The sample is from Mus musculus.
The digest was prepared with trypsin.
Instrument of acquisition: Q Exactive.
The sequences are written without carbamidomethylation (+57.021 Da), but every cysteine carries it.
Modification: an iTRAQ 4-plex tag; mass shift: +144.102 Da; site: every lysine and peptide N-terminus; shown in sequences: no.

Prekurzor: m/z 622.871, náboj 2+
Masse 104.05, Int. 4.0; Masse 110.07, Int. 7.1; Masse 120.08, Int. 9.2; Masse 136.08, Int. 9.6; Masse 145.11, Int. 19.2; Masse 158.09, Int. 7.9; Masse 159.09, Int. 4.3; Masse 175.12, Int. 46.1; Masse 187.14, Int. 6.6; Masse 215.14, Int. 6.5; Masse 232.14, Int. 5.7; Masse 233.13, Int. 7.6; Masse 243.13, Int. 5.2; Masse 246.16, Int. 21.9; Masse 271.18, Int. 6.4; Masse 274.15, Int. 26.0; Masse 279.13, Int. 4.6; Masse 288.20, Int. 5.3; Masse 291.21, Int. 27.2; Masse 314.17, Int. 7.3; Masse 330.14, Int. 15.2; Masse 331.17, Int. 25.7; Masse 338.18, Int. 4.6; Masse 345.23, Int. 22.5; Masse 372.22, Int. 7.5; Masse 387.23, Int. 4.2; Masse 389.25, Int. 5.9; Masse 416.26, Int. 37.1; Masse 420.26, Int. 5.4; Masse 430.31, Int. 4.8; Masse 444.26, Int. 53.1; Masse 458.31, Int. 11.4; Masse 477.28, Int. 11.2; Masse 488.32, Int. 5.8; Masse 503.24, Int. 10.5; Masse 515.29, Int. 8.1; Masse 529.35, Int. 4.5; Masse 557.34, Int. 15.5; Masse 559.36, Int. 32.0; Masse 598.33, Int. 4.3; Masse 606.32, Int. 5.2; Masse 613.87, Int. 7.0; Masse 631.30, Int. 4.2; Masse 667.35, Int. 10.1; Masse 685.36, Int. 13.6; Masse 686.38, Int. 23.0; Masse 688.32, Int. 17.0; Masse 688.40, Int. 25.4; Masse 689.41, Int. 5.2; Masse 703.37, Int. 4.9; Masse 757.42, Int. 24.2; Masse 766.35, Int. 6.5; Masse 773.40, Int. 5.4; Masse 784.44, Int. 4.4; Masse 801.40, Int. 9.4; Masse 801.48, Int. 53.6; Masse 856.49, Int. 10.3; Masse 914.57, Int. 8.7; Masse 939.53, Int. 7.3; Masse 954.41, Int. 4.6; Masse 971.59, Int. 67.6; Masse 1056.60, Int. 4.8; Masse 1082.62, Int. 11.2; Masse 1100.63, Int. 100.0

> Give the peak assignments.
mz,ion
175.12,y1+ +R
288.20,y2+ +I
389.25,y3+ +T
488.32,y4+ +V
559.36,y5+ +A
688.40,y6+ +E
801.48,y7+ +L
914.57,y8+ +I
971.59,y9+ +G
274.15,b1+ +E
331.17,b2+ +G
444.26,b3+ +I
557.34,b4+ +L
686.38,b5+ +E
757.42,b6+ +A
856.49,b7+ +V
158.09,y1-NH3+
271.18,y2-NH3+
372.22,y3-NH3+
939.53,b8-H2O+
246.16,a1+
416.26,a3+
529.35,a4+
613.87,precursor-H2O++
187.14,internal-TI-CO
215.14,internal-TI
243.13,internal-LE
314.17,internal-LEA
145.11,tag ion

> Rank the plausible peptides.
EGILEAVTIR
Estimated confidence: 99%
Alternatives: none

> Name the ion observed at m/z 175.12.
It is y1+ at m/z 175.12: the last residue (R), charge 1+.

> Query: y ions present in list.
y1, y2, y3, y4, y5, y6, y7, y8 and y9.

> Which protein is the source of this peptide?
Cilia- and flagella-associated protein 45 (Cfap45, Q9D9U9), residues 136 to 145.